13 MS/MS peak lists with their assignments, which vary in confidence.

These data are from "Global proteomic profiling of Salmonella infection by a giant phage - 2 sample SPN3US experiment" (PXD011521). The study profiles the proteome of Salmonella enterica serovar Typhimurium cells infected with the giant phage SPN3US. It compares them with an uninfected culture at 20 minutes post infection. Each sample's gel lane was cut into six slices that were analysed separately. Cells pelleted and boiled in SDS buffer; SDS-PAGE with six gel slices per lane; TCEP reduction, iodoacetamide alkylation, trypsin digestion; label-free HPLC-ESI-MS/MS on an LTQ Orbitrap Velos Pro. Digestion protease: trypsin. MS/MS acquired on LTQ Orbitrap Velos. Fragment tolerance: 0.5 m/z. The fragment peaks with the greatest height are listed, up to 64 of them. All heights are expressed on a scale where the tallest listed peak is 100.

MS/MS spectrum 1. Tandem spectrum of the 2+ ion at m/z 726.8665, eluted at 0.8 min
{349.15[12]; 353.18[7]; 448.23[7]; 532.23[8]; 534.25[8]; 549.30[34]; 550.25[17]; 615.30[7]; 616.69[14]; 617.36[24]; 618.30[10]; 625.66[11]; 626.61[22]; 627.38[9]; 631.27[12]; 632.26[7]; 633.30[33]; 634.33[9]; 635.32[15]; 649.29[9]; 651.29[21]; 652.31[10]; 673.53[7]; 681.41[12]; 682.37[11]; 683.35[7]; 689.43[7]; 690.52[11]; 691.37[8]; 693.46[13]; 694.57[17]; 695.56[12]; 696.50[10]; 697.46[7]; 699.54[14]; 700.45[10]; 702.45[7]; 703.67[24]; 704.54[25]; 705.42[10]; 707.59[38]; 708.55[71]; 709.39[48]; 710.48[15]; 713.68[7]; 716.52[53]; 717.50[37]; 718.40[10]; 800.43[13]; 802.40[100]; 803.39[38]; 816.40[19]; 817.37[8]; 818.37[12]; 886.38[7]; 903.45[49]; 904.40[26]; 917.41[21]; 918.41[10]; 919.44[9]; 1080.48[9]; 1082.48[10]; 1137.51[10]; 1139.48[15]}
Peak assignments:
| m/z | ion |
|---|---|
| 349.15 | y3 |
| 448.23 | y4 |
| 532.23 | y5-NH3 |
| 534.25 | b5 |
| 549.30 | y5 |
| 617.36 | b6-H2O |
| 618.30 | b6-H2O iso1 |
| 631.27 | y6-NH3 |
| 635.32 | b6 |
| 800.43 | y8-H2O |
| 818.37 | y8 |
| 886.38 | b9-H2O |
| 1082.48 | y10 |
| 1139.48 | y11 |
Matches:
1. EALGYTP[Oxidation]GVTVSSR	35%
2. anything else	65%

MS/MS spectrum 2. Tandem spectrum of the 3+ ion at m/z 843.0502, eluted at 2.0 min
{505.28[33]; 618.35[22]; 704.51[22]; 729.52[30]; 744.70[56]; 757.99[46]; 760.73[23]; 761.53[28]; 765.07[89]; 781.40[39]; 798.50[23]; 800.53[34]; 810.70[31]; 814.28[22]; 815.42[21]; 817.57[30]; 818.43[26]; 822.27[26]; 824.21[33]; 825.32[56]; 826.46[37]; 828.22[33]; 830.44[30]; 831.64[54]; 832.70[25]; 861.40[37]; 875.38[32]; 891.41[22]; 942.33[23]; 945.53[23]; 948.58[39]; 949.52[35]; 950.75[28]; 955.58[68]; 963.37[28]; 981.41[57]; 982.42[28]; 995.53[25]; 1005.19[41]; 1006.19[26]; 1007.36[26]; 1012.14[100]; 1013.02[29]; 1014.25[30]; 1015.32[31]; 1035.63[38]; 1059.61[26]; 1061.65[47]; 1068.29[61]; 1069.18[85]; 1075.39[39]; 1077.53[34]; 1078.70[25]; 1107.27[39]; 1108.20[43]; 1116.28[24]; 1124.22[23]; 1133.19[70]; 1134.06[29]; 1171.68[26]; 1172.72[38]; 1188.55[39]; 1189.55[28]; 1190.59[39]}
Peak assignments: none
Matches: unknown

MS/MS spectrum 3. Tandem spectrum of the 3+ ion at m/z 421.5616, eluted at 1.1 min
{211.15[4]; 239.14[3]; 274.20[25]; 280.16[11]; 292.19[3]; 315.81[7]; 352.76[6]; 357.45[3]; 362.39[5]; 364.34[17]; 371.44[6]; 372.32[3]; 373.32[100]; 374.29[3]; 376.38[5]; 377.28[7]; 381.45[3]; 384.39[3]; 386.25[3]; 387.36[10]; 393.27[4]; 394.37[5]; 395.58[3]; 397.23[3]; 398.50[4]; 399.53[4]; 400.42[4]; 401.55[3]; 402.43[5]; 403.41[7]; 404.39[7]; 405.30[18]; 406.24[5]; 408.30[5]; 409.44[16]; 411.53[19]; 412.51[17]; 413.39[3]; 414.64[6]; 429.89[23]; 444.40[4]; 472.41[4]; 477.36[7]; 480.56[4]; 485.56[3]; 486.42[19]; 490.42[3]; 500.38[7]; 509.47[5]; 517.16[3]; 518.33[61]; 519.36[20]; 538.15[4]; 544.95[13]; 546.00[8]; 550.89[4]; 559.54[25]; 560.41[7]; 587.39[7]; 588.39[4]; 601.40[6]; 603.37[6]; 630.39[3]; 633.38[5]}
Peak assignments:
| m/z | ion |
|---|---|
| 274.20 | y2 or b3-H2O |
| 280.16 | y5(2+) |
| 292.19 | b3 |
| 364.34 | y7-H2O(2+) |
| 373.32 | y7(2+) |
| 387.36 | y3 |
| 405.30 | b4 |
| 406.24 | b4 iso1 |
| 429.89 | y8(2+) or b9-H2O(2+) |
| 444.40 | y4 |
| 486.42 | y9(2+) or b10-H2O(2+) |
| 518.33 | b5 |
| 519.36 | b5 iso1 |
| 544.95 | b11(2+) |
| 559.54 | y5 |
| 560.41 | y5 iso1 |
| 630.39 | y6 |
| 633.38 | b6 |
Matches:
1. GSFLIDAN[Deamidated]GIVR	98%
Modified residues: deamidation on N8

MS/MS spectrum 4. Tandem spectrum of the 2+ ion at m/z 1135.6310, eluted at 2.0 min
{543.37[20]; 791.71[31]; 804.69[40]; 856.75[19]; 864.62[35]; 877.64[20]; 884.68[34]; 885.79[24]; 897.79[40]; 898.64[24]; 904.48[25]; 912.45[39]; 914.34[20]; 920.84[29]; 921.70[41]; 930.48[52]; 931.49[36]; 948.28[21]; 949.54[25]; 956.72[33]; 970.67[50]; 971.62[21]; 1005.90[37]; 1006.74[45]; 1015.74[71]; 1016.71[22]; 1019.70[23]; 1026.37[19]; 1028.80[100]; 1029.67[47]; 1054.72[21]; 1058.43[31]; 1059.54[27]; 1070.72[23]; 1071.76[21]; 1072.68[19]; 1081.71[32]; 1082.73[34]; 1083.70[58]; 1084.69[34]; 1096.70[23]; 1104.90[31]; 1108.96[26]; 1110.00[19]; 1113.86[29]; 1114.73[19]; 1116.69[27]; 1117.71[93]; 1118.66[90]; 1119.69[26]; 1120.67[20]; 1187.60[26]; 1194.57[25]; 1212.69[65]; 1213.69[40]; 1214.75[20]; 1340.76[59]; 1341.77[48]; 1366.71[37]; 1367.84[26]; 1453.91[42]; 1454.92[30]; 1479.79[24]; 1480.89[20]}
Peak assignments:
| m/z | ion |
|---|---|
| 543.37 | y5 |
| 791.71 | y14(2+) |
| 864.62 | b15(2+) |
| 884.68 | y16(2+) |
| 912.45 | b8-H2O |
| 930.48 | b8 |
| 931.49 | b8 iso1 |
| 970.67 | b17(2+) |
| 1015.74 | y18(2+) |
| 1058.43 | b9 |
| 1083.70 | y10 |
| 1084.69 | y10 iso1 |
| 1187.60 | b10 |
| 1212.69 | y11 |
| 1213.69 | y11 iso1 |
| 1340.76 | y12 |
| 1341.77 | y12 iso1 |
| 1453.91 | y13 |
| 1454.92 | y13 iso1 |
Matches:
1. [Delta:H(2)C(2)]-VDFDADKLKENLEALLVALK	70%
2. anything else	30%

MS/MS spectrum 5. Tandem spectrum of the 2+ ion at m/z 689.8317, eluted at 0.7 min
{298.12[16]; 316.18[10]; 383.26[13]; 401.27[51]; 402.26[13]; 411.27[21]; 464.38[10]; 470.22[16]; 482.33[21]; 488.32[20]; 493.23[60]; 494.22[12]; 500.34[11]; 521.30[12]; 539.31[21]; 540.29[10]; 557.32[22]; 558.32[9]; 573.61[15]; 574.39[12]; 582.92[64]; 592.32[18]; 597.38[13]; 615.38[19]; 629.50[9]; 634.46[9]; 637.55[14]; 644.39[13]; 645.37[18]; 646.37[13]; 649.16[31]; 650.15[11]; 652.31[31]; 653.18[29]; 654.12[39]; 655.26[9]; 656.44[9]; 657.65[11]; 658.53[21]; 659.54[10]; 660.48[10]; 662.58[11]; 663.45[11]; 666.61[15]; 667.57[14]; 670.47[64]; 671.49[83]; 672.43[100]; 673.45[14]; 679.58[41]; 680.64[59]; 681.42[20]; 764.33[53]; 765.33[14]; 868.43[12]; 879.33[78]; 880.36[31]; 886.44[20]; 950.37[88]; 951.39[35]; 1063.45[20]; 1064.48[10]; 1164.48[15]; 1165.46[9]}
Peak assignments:
| m/z | ion |
|---|---|
| 298.12 | b3-H2O |
| 316.18 | b3 |
| 401.27 | a4 |
| 411.27 | b4-H2O |
| 482.33 | b5-H2O |
| 493.23 | y4 |
| 494.22 | y4 iso1 |
| 500.34 | b5 |
| 582.92 | y11(2+) |
| 592.32 | y5 |
| 597.38 | b6-H2O |
| 615.38 | b6 |
| 649.16 | y6 |
| 650.15 | y6 iso1 |
| 680.64 | prec-H2O(2+) |
| 764.33 | y7 |
| 765.33 | y7 iso1 |
| 868.43 | b9-H2O |
| 879.33 | y8 |
| 880.36 | y8 iso1 |
| 886.44 | b9 |
| 950.37 | y9 |
| 951.39 | y9 iso1 |
| 1063.45 | y10 |
| 1064.48 | y10 iso1 |
| 1164.48 | y11 |
| 1165.46 | y11 iso1 |
Matches:
1. TLTIADN[Deamidated]GVGM[Oxidation]NR	98%
Modified residues: deamidation on N7 and oxidation on M11

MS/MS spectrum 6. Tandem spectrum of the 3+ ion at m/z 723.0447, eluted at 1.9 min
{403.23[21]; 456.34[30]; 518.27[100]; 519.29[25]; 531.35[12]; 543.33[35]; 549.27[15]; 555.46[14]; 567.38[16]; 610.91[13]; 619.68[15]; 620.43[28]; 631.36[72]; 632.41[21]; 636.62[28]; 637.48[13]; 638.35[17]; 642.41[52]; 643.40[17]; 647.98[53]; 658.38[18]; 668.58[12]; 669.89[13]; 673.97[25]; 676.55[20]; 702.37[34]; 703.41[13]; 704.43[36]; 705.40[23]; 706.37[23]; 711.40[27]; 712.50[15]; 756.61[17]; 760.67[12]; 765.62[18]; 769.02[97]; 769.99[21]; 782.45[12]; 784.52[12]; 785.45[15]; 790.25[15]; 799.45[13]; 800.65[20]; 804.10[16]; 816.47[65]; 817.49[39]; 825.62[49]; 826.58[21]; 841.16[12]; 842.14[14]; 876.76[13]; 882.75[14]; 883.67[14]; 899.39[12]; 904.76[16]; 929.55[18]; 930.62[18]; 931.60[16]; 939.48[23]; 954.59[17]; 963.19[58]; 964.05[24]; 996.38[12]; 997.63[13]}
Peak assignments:
| m/z | ion |
|---|---|
| 403.23 | y3 |
| 518.27 | y4 |
| 519.29 | y4 iso1 |
| 567.38 | b5 |
| 631.36 | y5 |
| 632.41 | y5 iso1 |
| 638.35 | b6 |
| 676.55 | b13(2+) |
| 702.37 | y6 |
| 703.41 | y6 iso1 |
| 765.62 | y14(2+) |
| 769.02 | b15(2+) |
| 782.45 | b8 |
| 816.47 | y7 |
| 817.49 | y7 iso1 |
| 825.62 | b16(2+) |
| 929.55 | y8 |
| 939.48 | b18(2+) |
| 963.19 | y18(2+) |
Matches:
1. EIPQVAGSLE[Methyl]EALNALDLDR	45%
2. EIPQVAGSLEE[Methyl]ALNALDLDR	40%
3. anything else	15%

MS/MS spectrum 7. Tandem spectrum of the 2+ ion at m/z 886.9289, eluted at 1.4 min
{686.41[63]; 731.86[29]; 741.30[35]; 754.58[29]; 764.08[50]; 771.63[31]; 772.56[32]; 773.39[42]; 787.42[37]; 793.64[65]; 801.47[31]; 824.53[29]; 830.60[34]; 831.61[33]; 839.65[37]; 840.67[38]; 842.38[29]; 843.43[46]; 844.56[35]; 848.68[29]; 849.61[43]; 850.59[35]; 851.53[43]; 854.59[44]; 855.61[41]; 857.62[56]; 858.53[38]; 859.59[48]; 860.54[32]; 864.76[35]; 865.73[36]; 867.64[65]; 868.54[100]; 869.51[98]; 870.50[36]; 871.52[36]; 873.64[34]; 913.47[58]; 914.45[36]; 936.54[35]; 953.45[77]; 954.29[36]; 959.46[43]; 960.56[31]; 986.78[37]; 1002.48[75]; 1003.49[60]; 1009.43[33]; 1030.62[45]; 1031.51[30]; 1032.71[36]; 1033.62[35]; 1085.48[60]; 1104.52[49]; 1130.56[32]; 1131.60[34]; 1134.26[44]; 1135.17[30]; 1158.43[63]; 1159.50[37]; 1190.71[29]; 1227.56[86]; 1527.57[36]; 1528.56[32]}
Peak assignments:
| m/z | ion |
|---|---|
| 772.56 | y13(2+) |
| 773.39 | y6 |
| 959.46 | y7 |
| 960.56 | y7 iso1 |
| 1030.62 | y8 |
| 1031.51 | y8 iso1 |
| 1159.50 | y9 |
Matches:
1. VEVDGIQ[Deamidated]AWWDLDPK at M+1	30%
2. VEVDGIQAWWDLDPK at M+2	20%
3. anything else	50%

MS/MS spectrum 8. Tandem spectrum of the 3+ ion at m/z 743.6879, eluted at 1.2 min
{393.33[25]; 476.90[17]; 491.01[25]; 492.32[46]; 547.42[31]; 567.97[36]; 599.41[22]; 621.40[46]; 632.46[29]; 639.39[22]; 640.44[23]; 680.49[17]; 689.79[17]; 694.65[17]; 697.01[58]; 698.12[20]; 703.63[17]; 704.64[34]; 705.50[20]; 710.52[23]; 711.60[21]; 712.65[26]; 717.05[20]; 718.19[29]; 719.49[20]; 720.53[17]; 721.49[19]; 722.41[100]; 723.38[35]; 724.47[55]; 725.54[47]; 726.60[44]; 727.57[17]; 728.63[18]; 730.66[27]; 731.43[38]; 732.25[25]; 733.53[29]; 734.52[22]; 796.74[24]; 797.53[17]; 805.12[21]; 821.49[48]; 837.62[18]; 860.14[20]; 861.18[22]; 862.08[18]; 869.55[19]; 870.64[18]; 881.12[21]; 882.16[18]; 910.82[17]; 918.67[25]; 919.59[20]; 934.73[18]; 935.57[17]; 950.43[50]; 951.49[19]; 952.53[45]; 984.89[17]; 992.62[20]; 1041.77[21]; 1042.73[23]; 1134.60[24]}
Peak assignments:
| m/z | ion |
|---|---|
| 393.33 | y3 |
| 492.32 | y4 |
| 621.40 | y5 |
| 640.44 | b12(2+) |
| 719.49 | y13(2+) |
| 722.41 | y6 |
| 723.38 | y6 iso1 |
| 805.12 | b15(2+) |
| 821.49 | y7 |
| 869.55 | b16(2+) |
| 950.43 | y8 |
| 951.49 | y8 iso1 |
| 992.62 | b18(2+) |
Matches:
1. DVH[Oxidation]VPDIGSDEVEVTEVM[Oxidation]VK	25%
2. DVHVP[Oxidation]DIGSDEVEVTEVM[Oxidation]VK	15%
3. anything else	60%

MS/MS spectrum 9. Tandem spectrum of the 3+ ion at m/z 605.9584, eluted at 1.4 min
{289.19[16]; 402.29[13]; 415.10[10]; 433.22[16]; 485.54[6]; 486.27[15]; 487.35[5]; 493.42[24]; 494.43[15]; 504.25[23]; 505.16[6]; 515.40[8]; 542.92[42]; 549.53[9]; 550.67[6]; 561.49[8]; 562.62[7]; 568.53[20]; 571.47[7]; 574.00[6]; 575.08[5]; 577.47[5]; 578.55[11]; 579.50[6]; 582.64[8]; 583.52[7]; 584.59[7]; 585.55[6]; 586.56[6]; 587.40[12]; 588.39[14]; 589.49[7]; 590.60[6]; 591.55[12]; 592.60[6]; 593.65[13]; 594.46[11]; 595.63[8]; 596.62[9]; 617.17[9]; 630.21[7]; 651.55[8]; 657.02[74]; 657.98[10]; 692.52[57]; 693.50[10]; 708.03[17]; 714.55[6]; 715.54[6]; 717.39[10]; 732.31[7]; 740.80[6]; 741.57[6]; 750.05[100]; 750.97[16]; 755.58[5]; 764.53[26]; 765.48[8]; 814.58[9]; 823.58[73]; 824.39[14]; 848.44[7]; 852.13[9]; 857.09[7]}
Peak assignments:
| m/z | ion |
|---|---|
| 289.19 | y3 |
| 402.29 | y4 |
| 433.22 | b4 |
| 486.27 | b5-H2O |
| 487.35 | b5-H2O iso1 |
| 493.42 | y9(2+) |
| 504.25 | b5 |
| 505.16 | b5 iso1 |
| 515.40 | y5 |
| 542.92 | y10(2+) |
| 593.65 | b11(2+) |
| 657.02 | y12(2+) |
| 692.52 | y13(2+) |
| 708.03 | b13(2+) |
| 717.39 | y7 |
| 732.31 | b7 |
| 750.05 | y14(2+) |
| 764.53 | b14(2+) |
| 823.58 | y15(2+) |
| 848.44 | y8 |
| 852.13 | y16(2+) |
Matches:
1. [Acetyl]-AGFDAIDVHMSDLLGGR	65%
2. anything else	35%

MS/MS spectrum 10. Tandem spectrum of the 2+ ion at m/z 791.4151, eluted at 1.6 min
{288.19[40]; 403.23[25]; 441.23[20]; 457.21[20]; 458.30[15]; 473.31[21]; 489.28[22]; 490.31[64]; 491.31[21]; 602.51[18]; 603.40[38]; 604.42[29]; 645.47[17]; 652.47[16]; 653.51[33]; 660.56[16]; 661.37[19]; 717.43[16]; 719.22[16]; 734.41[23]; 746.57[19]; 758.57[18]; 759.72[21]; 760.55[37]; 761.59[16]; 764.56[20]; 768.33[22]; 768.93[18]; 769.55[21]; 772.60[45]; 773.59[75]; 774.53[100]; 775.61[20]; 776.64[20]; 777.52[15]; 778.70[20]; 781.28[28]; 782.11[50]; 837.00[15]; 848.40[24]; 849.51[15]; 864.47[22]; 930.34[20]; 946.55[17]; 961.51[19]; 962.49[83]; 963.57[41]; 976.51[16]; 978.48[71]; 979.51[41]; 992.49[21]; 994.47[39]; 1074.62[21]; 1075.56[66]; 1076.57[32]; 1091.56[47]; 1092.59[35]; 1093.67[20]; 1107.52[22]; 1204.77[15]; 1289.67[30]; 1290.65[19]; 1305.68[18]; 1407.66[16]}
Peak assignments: none
Matches: no confident match

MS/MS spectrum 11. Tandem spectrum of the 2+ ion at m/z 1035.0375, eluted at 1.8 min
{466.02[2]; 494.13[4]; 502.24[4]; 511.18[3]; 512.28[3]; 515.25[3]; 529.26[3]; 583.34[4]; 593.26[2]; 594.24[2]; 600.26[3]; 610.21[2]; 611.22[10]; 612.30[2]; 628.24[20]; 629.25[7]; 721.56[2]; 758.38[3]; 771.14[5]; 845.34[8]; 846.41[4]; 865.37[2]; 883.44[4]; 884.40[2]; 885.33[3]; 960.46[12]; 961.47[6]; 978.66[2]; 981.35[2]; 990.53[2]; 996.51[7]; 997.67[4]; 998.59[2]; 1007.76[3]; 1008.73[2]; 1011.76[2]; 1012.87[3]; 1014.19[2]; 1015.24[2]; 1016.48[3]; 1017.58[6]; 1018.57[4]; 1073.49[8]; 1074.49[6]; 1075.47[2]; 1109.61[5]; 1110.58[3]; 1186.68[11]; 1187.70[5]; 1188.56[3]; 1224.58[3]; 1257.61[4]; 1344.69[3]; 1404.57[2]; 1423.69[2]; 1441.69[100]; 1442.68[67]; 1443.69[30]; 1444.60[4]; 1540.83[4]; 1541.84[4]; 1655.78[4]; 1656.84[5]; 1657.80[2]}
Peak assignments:
| m/z | ion |
|---|---|
| 502.24 | y4 |
| 511.18 | b5-H2O |
| 529.26 | b5 |
| 600.26 | a6 |
| 610.21 | b6-H2O |
| 611.22 | b6-NH3 |
| 612.30 | b6-NH3 iso1 |
| 628.24 | b6 |
| 629.25 | b6 iso1 |
| 721.56 | y13(2+) |
| 758.38 | y6 |
| 845.34 | y7 |
| 846.41 | y7 iso1 |
| 865.37 | b9-H2O |
| 883.44 | b9 |
| 884.40 | b9 iso1 |
| 960.46 | y8 |
| 961.47 | y8 iso1 |
| 996.51 | b10 |
| 997.67 | b10 iso1 |
| 1073.49 | y9 |
| 1074.49 | y9 iso1 |
| 1109.61 | b11 |
| 1110.58 | b11 iso1 |
| 1186.68 | y10 |
| 1187.70 | y10 iso1 |
| 1224.58 | b12 |
| 1257.61 | y11 |
| 1344.69 | y12 |
| 1423.69 | y13-H2O |
| 1441.69 | y13 |
| 1442.68 | y13 iso1 |
| 1540.83 | y14 |
| 1541.84 | y14 iso1 |
| 1655.78 | y15 |
| 1656.84 | y15 iso1 |
Matches:
1. ANDIDVPSALIDSE[Methyl]IDVLR	75%
2. ANDIDVPSALIDSEID[Methyl]VLR	5%
3. anything else	20%

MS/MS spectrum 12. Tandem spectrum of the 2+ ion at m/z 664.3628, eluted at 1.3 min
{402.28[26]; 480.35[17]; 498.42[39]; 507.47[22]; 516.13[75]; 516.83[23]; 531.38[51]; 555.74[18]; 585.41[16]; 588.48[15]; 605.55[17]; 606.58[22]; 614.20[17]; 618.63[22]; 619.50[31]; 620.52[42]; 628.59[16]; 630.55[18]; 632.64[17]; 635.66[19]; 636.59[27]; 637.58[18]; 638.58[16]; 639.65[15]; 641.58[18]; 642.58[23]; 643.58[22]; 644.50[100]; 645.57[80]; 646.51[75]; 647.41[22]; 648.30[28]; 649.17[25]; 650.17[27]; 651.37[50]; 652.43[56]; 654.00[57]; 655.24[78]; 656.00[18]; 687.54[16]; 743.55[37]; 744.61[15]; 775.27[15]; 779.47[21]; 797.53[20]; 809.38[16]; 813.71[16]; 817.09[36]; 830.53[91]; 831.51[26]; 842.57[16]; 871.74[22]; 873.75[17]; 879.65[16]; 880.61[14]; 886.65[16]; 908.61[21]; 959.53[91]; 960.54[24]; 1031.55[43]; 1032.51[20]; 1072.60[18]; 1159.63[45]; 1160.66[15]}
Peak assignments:
| m/z | ion |
|---|---|
| 402.28 | y3 |
| 480.35 | b5-H2O |
| 498.42 | b5 |
| 531.38 | y4 |
| 585.41 | b6 |
| 644.50 | y5 |
| 655.24 | prec-H2O(2+) |
| 743.55 | y6 |
| 744.61 | y6 iso1 |
| 779.47 | b8-H2O |
| 797.53 | b8 |
| 830.53 | y7 |
| 831.51 | y7 iso1 |
| 908.61 | b9-H2O |
| 959.53 | y8 |
| 960.54 | y8 iso1 |
| 1072.60 | y9 |
| 1159.63 | y10 |
| 1160.66 | y10 iso1 |
Matches:
1. PASIESVLENIR	99%
Modified residues: none

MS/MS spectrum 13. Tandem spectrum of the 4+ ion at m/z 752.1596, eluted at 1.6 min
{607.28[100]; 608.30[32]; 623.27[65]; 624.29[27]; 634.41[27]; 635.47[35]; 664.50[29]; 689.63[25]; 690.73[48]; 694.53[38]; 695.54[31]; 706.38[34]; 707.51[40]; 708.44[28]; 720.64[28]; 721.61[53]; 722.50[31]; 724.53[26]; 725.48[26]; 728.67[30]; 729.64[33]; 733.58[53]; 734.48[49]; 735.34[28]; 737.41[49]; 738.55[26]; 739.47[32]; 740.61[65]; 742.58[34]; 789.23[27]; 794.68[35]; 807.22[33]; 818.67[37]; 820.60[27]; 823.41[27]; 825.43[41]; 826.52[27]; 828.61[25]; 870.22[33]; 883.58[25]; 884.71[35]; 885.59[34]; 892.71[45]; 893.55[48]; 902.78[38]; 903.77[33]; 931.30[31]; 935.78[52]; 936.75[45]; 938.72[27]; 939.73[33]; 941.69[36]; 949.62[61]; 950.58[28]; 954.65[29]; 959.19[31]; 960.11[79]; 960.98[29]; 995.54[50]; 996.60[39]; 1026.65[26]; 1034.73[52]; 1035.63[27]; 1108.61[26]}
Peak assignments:
| m/z | ion |
|---|---|
| 623.27 | y5 |
| 624.29 | y5 iso1 |
| 740.61 | b15(2+) |
| 823.41 | y7 |
| 825.43 | b9 |
| 826.52 | b9 iso1 |
| 828.61 | y14(2+) |
| 938.72 | b10 or b27-H2O(3+) |
| 949.62 | y16(2+) |
| 995.54 | b11 |
| 996.60 | b11 iso1 |
| 1034.73 | y18(2+) |
| 1108.61 | b12 |
Matches:
1. KAVVAAVDALGLLEEIKPHDLTVP[Oxidation]YGDR	30%
2. KAVVAAVDALGLLEEIKPH[Oxidation]DLTVPYGDR	20%
3. KAVVAAVDALGLLEEIKP[Oxidation]HDLTVPYGDR	15%
4. anything else	35%